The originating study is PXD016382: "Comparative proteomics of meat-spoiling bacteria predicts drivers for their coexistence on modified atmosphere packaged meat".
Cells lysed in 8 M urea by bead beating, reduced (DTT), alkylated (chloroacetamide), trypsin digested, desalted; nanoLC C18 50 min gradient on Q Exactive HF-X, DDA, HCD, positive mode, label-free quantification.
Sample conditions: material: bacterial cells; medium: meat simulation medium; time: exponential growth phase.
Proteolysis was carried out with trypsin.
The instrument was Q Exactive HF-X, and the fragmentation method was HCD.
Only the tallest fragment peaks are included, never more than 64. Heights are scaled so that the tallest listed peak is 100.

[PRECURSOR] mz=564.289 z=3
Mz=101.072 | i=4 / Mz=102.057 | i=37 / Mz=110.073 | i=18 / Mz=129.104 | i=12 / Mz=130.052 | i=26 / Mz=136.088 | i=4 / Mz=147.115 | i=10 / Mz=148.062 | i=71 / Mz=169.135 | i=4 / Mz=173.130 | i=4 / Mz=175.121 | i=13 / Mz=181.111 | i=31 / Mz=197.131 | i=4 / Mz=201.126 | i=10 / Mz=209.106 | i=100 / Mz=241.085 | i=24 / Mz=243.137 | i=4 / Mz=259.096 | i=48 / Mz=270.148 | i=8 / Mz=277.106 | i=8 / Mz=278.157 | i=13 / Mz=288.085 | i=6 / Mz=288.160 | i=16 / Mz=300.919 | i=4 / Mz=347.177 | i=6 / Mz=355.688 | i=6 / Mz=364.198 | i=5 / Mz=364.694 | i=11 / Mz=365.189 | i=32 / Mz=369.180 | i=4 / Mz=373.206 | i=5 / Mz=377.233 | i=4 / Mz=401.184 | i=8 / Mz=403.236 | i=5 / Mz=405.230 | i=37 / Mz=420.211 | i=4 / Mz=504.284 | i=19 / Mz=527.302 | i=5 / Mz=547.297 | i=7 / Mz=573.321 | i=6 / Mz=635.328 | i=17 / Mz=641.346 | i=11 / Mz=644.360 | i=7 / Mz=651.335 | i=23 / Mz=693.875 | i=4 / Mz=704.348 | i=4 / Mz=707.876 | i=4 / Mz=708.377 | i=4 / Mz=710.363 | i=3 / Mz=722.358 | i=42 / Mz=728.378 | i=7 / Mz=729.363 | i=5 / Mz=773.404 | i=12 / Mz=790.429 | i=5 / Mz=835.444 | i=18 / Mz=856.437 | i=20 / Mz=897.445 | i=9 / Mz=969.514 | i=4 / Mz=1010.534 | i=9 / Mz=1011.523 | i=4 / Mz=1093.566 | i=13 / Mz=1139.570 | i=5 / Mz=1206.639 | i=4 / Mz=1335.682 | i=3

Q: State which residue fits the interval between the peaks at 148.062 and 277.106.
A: The match is glutamate (E): gap 129.044, residue mass 129.043.

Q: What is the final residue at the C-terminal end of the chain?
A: E, that is, glutamate.

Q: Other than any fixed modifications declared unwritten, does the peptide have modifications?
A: No modification to report.

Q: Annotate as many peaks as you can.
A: 148.062 (y1 +E); 277.106 (y2 +E); 209.106 (b2 +HA); 405.230 (b4 +PV); 573.321 (b6 +PA); 644.360 (b7 +A); 773.404 (b8 +E); 651.335 (b13(2+)); 707.876 (b14(2+) +I); 130.052 (y1-18); 259.096 (y2-18); 278.157 (b6-18(2+)); 181.111 (a2); 377.233 (a4); 169.135 (int(PV-28)); 197.131 (int(PV)); 243.137 (int(IE)); 288.085 (int(DGD)); 369.180 (int(PAAE)); 102.057 (Imm-E); 110.073 (Imm-H); 708.377 (b14(2+)+i)

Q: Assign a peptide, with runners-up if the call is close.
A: HAPVPAAEKIDGDIEE, 99%

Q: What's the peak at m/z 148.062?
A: m/z 148.062 is assigned as y1, that is, the last residue (E), charge 1+.

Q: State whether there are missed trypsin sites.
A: Yes; the enzyme missed 1, after K9.

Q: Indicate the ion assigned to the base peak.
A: The peak at m/z 209.106 comes from b2, that is, the first 2 residues (HA), charge 1+.

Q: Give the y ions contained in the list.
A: y1 and y2.